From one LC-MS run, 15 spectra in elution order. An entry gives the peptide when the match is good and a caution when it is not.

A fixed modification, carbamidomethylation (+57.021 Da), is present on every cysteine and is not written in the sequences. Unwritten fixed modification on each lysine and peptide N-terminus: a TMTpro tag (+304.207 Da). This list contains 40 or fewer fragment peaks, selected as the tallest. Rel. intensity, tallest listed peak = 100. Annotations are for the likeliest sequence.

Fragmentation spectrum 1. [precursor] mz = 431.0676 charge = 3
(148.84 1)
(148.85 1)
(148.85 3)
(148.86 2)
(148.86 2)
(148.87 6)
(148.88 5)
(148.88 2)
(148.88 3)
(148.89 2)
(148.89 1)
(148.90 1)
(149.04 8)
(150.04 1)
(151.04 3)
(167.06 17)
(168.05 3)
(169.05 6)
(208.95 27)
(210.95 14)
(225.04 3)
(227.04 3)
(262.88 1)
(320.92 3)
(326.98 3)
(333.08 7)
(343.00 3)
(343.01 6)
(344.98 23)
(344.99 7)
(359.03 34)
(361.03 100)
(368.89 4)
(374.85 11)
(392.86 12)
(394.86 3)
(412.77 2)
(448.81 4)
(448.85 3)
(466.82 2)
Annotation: no ion series assigned
Matches: no peptide assigned

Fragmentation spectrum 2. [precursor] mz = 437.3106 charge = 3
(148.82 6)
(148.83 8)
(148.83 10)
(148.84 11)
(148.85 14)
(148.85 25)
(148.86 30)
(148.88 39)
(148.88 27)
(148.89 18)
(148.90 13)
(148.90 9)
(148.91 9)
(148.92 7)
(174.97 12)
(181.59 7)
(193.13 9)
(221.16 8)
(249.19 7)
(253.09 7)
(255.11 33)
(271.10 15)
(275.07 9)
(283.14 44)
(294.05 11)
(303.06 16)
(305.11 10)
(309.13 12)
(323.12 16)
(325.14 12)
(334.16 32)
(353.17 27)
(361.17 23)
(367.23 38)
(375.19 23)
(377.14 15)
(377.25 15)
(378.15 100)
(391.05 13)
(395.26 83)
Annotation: no ion series assigned
Matches: no reliable match

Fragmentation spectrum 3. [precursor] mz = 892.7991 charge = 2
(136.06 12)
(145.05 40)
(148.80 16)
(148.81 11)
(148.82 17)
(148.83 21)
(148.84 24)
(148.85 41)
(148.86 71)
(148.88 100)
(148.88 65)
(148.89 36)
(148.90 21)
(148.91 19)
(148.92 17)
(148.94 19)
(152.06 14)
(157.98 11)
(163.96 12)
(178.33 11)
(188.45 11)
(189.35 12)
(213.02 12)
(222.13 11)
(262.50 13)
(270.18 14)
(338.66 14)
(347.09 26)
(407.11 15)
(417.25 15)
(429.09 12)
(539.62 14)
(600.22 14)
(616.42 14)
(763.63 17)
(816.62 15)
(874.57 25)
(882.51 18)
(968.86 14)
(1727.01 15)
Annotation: no ion series assigned
Matches: none found

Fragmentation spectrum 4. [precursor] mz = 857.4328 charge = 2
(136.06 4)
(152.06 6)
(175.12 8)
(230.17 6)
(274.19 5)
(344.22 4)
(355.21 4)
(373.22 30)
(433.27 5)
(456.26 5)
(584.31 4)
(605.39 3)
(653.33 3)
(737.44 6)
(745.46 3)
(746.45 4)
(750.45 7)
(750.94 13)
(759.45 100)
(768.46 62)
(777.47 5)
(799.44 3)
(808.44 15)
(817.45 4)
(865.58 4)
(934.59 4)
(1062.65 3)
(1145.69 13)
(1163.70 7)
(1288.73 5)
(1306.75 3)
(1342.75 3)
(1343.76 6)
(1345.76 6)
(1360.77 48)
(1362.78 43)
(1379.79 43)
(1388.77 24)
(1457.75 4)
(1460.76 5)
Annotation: 175.12: y1 +R | 373.22: y3 +PT | 433.27: b1 +Q | 865.58: b2 +K | 355.21: y3-H2O | 456.26: y4-H3PO4 | 584.31: y5-H3PO4 | 934.59: b3-H3PO4 | 1062.65: b4-H3PO4 | 808.44: precursor-H3PO4^2
Matches:
1) QKS[Phospho]QT[Phospho]PTR (85%)
2) QKS[Phospho]QTPT[Phospho]R (10%)
These differ only in where the modification sits.
Modifications: phosphorylation on S3 and phosphorylation on T5; Organism: Mus musculus

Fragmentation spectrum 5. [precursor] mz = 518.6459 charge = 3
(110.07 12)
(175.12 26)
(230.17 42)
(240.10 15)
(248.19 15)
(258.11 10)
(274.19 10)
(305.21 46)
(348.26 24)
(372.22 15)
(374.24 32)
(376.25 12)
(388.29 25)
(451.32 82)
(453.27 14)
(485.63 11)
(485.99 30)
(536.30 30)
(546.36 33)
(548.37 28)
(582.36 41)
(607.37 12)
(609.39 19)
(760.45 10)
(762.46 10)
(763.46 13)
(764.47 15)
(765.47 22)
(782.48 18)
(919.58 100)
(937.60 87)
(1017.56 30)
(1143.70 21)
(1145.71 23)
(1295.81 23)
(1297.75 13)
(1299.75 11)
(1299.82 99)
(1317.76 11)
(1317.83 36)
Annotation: no ion series assigned
Matches: unidentified

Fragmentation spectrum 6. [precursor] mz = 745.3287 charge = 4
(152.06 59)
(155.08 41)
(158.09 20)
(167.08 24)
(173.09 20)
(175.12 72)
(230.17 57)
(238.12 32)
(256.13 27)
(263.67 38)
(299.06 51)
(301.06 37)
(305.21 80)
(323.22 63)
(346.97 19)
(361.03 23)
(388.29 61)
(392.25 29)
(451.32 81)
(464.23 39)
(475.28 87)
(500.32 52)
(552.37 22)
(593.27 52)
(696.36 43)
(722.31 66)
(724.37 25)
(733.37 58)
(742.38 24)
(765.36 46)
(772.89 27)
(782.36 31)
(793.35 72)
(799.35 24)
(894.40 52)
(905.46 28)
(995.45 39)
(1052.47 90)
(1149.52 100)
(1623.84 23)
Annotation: 175.12: y1 +R | 464.23: y4 +AMS | 593.27: y5 +E | 722.31: y6 +E | 793.35: y7 +A | 894.40: y8 +T | 995.45: y9 +T | 1052.47: y10 +G | 1149.52: y11 +P | 799.35: b4 | 158.09: y1-NH3 | 475.28: b2-H3PO4 | 782.36: b11-H3PO4^2 | 155.08: int(PG) | 173.09: int(TA) | 238.12: int(PGT-H2O) | 256.13: int(PGT) | 305.21: intact tag
Matches:
1) TS[Phospho]PEPQRENAS[Phospho]PAPGTTAEEAMSR (65%)
2) T[Phospho]SPEPQRENAS[Phospho]PAPGTTAEEAMSR (30%)
These differ only in where the modification sits.
Organism: Mus musculus

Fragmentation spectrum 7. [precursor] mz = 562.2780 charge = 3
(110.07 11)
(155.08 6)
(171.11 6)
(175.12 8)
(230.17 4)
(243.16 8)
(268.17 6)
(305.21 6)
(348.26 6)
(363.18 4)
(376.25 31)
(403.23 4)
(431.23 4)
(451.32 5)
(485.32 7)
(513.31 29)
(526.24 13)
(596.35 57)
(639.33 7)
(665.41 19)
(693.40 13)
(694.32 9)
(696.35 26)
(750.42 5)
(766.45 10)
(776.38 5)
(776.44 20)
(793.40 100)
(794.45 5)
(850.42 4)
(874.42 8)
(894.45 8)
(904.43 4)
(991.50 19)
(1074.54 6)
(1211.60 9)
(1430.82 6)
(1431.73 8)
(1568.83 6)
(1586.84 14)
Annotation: no ion series assigned
Matches: no reliable match

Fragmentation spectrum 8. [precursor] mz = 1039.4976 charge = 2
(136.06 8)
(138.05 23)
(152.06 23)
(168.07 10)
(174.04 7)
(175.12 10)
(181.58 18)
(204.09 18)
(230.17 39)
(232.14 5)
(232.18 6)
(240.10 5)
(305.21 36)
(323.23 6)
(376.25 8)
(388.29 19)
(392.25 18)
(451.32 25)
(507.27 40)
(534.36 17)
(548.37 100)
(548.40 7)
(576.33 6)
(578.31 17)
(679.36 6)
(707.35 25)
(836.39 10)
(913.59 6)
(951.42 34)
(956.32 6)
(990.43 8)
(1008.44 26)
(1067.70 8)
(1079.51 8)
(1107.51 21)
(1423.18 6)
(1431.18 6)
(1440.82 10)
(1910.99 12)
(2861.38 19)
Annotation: no ion series assigned
Matches: unassigned

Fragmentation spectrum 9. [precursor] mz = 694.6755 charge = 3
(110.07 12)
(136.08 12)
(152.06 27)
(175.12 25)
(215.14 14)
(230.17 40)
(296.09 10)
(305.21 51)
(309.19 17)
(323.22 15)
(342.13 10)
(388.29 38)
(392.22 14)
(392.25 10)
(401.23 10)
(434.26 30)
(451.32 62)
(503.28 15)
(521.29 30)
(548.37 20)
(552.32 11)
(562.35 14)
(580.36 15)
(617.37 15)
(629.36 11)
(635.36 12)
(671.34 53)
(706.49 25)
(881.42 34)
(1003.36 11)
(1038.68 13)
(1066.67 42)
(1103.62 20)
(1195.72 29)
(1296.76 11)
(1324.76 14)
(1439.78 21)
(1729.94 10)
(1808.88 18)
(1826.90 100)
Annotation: 451.32: y1 +K | 580.36: y2 +E | 1103.62: y7 | 552.32: y7^2 | 562.35: y2-H2O | 635.36: y9-H3PO4^2 | 617.37: b3-H3PO4 | 309.19: b3-H3PO4^2 | 881.42: b5-H3PO4 | 305.21: intact tag
Matches:
1) RSS[Phospho]PS[Phospho]PPLSEEK (30%)
2) RS[Phospho]SPS[Phospho]PPLSEEK (5%)
These differ only in where the modification sits.

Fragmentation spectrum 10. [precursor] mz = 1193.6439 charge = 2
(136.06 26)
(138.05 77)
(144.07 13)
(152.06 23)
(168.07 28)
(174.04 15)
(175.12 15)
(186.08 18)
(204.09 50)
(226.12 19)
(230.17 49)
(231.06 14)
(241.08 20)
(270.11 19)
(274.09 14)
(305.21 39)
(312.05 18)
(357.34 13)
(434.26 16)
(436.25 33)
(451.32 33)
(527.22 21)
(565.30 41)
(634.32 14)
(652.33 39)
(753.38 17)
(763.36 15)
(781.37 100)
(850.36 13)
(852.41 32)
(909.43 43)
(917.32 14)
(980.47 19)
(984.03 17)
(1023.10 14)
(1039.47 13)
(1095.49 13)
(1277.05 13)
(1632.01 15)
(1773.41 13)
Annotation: no ion series assigned
Matches: not identified

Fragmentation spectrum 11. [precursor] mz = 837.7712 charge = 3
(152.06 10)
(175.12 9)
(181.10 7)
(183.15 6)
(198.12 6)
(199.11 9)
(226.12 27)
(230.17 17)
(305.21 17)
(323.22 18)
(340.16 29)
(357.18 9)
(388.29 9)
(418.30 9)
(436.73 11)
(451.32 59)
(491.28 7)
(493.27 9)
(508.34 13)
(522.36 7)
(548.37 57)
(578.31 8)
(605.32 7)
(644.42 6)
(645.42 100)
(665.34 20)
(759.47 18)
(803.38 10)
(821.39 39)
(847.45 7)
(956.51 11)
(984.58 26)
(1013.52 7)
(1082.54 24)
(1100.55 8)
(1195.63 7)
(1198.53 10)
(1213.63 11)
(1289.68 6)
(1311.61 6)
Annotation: 451.32: y1 +K | 548.37: y2 +P | 645.42: y3 +P | 323.22: y3^2 | 759.47: y4 +N | 984.58: y6 +PQ | 491.28: b2 +GE | 578.31: b3 +S | 665.34: b4 +S | 821.39: b6-H3PO4 | 1198.53: b9-H2O | 1311.61: b10-H2O | 181.10: int(PT-H2O) | 198.12: int(PQ-CO) | 199.11: int(PT) | 226.12: int(PQ) | 340.16: int(PQN) | 305.21: intact tag
Matches:
1) GESSSS[Phospho]PISLPTPQNPPK (70%)
2) GESSS[Phospho]SPISLPTPQNPPK (30%)
These differ only in where the modification sits.
Organism: Mus musculus

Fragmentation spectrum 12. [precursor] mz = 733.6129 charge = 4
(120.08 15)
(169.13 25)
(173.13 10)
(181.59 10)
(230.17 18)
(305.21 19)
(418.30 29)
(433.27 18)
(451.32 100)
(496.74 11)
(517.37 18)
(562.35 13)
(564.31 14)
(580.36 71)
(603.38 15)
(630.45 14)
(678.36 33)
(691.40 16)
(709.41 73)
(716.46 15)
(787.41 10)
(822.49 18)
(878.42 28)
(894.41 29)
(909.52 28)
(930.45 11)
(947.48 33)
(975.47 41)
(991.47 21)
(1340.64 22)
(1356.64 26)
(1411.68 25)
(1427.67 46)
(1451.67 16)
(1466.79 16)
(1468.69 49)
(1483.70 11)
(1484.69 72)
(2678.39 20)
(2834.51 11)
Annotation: 451.32: y1 +K | 580.36: y2 +E | 709.41: y3 +E | 822.49: y4 +L | 909.52: y5 +S | 433.27: b1 +Q | 564.31: b2 +M | 678.36: b3 +N | 562.35: y2-H2O | 691.40: y3-H2O | 894.41: b5-H3PO4 | 991.47: b6-H3PO4 | 1356.64: b10-H3PO4 | 1427.67: b11-H3PO4 | 1484.69: b12-H3PO4 | 305.21: intact tag
Matches:
1) QMNM[Oxidation]S[Phospho]PPPGNAGPVIMSLEEK (75%)
2) QMNMS[Phospho]PPPGNAGPVIM[Oxidation]SLEEK (20%)
These differ only in where the modification sits.

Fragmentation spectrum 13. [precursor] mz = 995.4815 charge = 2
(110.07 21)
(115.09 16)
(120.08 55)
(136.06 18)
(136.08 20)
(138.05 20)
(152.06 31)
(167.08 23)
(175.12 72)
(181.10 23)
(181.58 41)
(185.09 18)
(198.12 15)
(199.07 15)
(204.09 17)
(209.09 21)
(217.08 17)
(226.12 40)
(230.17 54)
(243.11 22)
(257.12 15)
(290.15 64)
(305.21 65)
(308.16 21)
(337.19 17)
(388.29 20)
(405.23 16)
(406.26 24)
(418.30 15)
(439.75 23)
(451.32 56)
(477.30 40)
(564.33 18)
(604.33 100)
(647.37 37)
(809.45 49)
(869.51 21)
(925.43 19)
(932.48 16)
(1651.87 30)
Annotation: no ion series assigned
Matches: no confident match

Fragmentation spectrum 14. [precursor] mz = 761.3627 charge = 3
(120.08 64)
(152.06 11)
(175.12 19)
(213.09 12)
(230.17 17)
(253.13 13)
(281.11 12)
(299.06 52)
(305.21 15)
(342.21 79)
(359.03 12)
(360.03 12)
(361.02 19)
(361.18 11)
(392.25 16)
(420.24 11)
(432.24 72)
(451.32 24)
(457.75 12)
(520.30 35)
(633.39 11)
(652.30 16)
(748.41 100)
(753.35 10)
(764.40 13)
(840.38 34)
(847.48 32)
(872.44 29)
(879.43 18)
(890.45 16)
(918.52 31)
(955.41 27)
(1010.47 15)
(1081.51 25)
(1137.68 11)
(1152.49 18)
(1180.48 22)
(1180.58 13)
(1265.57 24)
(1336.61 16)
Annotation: 175.12: y1 +R | 361.18: y3 +GE | 652.30: y5 +YQ | 753.35: y6 +T | 840.38: y7 +S | 955.41: y8 +D | 392.25: b1 +S | 520.30: b2 +Q | 633.39: b3 +I | 748.41: b4 +D | 847.48: b5 +V | 918.52: b6 +A | 1152.49: y10-H3PO4 | 1265.57: y11-H3PO4 | 1336.61: y12-H3PO4 | 305.21: intact tag
Matches:
1) SQIDVALS[Phospho]QDSTYQGER at M+1 (90%)
Modifications: phosphorylation on S8

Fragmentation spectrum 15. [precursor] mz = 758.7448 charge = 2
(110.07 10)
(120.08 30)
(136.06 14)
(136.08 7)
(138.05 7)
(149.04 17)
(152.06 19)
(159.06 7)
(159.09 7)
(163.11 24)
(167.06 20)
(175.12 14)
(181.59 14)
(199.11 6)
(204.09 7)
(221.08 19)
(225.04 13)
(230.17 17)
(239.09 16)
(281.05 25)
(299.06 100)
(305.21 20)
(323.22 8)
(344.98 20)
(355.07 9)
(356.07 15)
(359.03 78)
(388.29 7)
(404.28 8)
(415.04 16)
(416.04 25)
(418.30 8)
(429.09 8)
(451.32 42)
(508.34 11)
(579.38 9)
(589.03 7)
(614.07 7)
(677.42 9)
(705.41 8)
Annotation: no ion series assigned
Matches: no reliable match

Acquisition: The sample originates from Mus musculus. Sample details: material: chondrocytes; extract: phosphopeptide enriched (Fe-NTA); fraction: 09. Peptides were produced with trypsin as the protease. What were the spectra measured on? Orbitrap Fusion Lumos.